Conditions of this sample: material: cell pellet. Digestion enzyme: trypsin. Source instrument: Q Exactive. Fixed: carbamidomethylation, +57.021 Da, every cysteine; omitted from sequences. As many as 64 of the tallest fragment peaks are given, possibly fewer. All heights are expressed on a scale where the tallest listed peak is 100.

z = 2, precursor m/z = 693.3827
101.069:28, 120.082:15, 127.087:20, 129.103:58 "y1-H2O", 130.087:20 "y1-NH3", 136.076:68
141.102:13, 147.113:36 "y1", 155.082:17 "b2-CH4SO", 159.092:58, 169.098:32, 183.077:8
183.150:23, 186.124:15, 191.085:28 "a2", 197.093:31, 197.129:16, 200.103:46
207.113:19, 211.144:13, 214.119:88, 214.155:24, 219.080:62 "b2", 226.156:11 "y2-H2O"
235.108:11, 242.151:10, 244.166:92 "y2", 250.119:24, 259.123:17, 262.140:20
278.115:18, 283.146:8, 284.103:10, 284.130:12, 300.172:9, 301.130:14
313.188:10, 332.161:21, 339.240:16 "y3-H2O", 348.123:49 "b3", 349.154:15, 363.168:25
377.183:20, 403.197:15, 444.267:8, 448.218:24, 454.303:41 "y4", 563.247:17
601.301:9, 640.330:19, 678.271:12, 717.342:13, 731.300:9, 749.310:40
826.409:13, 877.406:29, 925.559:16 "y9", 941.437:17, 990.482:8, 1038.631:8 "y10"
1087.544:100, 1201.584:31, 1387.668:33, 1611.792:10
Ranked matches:
1. M[Oxidation]AEIGIMGIPIPK [0.99]
Modifications: oxidation on M1
Chemical formula: C62H108N14O17S2
Intensity explained: 28%
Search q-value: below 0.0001
Precursor neutral mass: 1384.751 Da
Order not shown by the fragments: M1-A2, G5-I9, P10-I11